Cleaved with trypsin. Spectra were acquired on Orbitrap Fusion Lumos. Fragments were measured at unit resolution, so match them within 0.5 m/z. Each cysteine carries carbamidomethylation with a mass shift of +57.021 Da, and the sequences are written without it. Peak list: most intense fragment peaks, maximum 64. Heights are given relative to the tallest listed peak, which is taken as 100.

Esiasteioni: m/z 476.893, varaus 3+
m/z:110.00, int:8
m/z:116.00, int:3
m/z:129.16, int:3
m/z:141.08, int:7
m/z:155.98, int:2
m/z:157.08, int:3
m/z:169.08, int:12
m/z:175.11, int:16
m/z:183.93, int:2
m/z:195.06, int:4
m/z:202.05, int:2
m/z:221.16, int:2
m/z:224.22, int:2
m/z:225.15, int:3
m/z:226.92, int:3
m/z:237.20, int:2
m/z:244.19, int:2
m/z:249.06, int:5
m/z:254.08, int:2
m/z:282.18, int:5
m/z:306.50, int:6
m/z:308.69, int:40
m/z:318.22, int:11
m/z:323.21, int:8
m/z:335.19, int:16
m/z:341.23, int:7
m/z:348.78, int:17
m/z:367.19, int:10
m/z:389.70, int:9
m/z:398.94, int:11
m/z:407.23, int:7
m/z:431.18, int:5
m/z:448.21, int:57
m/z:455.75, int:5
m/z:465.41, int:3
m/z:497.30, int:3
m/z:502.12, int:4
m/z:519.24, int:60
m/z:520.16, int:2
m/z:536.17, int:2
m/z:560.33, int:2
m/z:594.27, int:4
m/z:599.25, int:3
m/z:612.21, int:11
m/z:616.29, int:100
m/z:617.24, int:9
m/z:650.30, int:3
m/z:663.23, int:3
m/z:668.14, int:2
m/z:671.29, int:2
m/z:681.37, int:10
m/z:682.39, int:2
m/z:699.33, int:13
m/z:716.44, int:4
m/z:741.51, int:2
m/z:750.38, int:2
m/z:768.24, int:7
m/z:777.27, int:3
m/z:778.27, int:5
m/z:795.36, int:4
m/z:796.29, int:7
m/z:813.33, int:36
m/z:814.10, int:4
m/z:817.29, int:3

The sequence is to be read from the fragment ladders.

A neutral mass of 1427.657 Da follows from the precursor at m/z 476.893 with charge 3+.

y-ion series, C-terminus onward, starting at 19.018 (water plus a proton):
y1 175.11: +156.09 = R
y2 335.19: +160.08 = C(+57.02)
y3 448.21: +113.02 = L/I
y4 519.24: +71.03 = A
y5 616.29: +97.05 = P
y7 817.29: +201.00 = possibly N + S (order not shown)
From the last y ion to the whole peptide (MH+): 611.37 = a gap (residues unknown)

b ions: N-terminus first, starting mass one proton (1.007):
b? 323.21: +322.20 = a gap (residues unknown)
b? 497.30: +174.09 = a mass that would fit S + S
b? 612.21: +114.91 = D
b? 699.33: +87.12 = S
b? 813.33: +114.00 = N

Partial sequence: [322.20 Da][174.09 Da]DSNPALCR. Read L as L or I.

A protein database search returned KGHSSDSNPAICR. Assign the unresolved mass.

KGH accounts for the 322.20 gap (calc. 322.175).
SS accounts for the 174.09 gap (calc. 174.064).
The peptide's calculated mass is 1427.658 Da.

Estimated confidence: 99%
Ions assigned: 175.11 [y1]; 335.19 [y2]; 448.21 [y3]; 519.24 [y4]; 616.29 [y5]; 308.69 [y5++]; 817.29 [y7]; 323.21 [b3]; 497.30 [b5]; 612.21 [b6]; 699.33 [b7]; 813.33 [b8]; 407.23 [b8++]; 455.75 [b9++]; 157.08 [y1-H2O]; 431.18 [y3-NH3]; 599.25 [y5-NH3]; 169.08 [b2-NH3]; 594.27 [b6-H2O]; 681.37 [b7-H2O]; 795.36 [b8-H2O]; 796.29 [b8-NH3]; 110.00 [H immonium]; 520.16 [y4 M+1]; 617.24 [y5 M+1]; 682.39 [b7-H2O M+1]